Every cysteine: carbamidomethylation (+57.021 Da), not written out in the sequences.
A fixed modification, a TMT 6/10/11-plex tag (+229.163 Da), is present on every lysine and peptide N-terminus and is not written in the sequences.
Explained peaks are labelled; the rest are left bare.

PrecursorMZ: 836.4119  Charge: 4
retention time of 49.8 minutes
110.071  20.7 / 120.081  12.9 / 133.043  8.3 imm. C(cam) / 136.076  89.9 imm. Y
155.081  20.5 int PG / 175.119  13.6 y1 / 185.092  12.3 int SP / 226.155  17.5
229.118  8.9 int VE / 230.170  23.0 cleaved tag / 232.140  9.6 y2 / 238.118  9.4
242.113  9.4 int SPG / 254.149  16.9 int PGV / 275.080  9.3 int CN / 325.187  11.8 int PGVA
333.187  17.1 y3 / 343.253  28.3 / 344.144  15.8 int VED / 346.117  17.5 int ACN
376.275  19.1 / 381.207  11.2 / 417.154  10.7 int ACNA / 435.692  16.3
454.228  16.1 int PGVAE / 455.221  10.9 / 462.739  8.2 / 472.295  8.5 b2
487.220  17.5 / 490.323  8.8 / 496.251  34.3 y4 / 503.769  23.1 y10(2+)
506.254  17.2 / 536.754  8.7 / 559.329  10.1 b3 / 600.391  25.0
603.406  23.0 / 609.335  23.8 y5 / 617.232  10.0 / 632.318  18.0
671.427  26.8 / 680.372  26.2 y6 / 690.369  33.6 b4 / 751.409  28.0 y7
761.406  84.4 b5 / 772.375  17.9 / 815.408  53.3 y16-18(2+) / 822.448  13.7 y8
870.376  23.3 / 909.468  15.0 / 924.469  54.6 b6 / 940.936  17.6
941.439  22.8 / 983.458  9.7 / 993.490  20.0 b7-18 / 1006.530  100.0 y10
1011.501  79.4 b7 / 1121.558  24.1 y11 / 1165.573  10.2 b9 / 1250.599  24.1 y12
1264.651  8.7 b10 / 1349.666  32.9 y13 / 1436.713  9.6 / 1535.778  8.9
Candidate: ELSMAYSPGVAEACNAIVEDPSAAALYTGR (good, 90%); or LESMAYSPGVAEACNAIVEDPSAAALYTGR (speculative, 5%)
Two adjacent residues could be the other way round.
Formula: C141[13C]4H229N36[15N]O49S2
Theoretical neutral mass: 3341.6111 Da
Precursor error: +2.2 ppm
Intensity explained: 70%
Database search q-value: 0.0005
Precursor neutral mass: 3341.618 Da
Residues the ladder does not order: E1-L2, P8-G9, A11-I17, P21-S22

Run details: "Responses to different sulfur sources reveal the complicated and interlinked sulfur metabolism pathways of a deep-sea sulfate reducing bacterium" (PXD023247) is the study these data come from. The sample was prepared from Oceanidesulfovibrio marinus. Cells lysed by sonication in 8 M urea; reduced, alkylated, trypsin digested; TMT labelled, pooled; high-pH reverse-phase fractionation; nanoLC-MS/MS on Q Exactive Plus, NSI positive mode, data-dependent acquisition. Conditions of this sample: run type: fraction series; strain: CS1; material: cells. The digest was prepared with trypsin. Instrument = Q Exactive Plus; fragmentation = HCD.